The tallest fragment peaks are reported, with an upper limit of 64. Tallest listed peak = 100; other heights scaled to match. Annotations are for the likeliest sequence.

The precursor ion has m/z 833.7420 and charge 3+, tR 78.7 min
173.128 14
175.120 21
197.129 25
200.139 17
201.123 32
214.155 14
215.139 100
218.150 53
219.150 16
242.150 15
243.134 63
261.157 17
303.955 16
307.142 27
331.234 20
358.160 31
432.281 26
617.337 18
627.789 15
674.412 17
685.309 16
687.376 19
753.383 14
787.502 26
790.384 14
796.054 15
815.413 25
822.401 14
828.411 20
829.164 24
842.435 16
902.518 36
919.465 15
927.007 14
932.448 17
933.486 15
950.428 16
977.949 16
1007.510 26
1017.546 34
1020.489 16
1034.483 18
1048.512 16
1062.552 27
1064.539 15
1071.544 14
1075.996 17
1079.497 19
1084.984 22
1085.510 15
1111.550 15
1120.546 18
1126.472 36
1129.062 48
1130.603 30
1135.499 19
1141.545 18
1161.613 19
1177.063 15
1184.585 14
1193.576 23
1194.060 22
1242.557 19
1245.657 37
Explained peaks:
  200.139 y2-H2O
  201.123 y2-NH3
  215.139 a2
  218.150 y2
  243.134 b2
  331.234 y3
  358.160 b3
  432.281 y4
  627.789 b10 2+
  674.412 y6
  685.309 b11 2+
  687.376 y12 2+
  787.502 y7
  796.054 y20 3+
  902.518 y8
  927.007 y16 2+
  977.949 b16 2+
  1017.546 y9
  1034.483 b17 2+
  1071.544 y18 2+
  1075.996 b18-H2O 2+
  1084.984 b18 2+
  1120.546 y19-NH3 2+
  1126.472 b9
  1129.062 y19 2+
  1141.545 b19 2+
  1177.063 b20 2+
  1184.585 y20-H2O 2+
  1193.576 y20 2+
  1245.657 y11
What it could be:
* LEDEC(cam)SELKKDIDDLELTLAK + a sodium ion in place of a proton (+21.982 Da) (site open) (90%)
Observed mass: 2498.204 Da

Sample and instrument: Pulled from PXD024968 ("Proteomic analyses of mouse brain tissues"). The sample was obtained from Mus musculus. Proteolysis: trypsin. Acquired on Q Exactive HF with HCD.